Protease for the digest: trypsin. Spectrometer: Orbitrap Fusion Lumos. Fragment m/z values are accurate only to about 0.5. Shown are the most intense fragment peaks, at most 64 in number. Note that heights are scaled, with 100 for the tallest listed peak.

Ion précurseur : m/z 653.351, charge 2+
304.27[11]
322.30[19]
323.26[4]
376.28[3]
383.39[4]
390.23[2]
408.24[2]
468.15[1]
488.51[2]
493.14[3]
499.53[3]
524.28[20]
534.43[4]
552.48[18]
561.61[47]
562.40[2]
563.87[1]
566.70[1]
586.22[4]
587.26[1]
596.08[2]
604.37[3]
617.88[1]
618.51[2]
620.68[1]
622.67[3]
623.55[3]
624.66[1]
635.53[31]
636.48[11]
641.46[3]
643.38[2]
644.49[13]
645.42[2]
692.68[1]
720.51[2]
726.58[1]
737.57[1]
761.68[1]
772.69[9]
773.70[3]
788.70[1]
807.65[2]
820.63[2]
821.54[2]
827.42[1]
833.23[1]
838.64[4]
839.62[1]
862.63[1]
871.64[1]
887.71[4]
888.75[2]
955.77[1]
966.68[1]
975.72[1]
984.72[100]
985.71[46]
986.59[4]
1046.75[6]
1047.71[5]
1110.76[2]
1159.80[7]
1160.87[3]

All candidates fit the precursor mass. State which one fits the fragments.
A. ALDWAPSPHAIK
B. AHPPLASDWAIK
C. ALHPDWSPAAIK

Pick C, ALHPDWSPAAIK.

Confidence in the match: very high
What each peak is: 304.27 -> b(3)-H2O+, 322.30 -> b(3)+, 493.14 -> y(9)++, 499.53 -> y(5)+, 534.43 -> b(5)+, 552.48 -> y(10)-H2O++, 561.61 -> y(10)++, 644.49 -> p-H2O++, 720.51 -> b(6)+, 772.69 -> y(7)+, 773.70 -> y(7)+ iso1, 807.65 -> b(7)+, 887.71 -> y(8)+, 888.75 -> y(8)+ iso1, 984.72 -> y(9)+, 985.71 -> y(9)+ iso1, 1046.75 -> b(10)+, 1159.80 -> b(11)+, 1160.87 -> b(11)+ iso1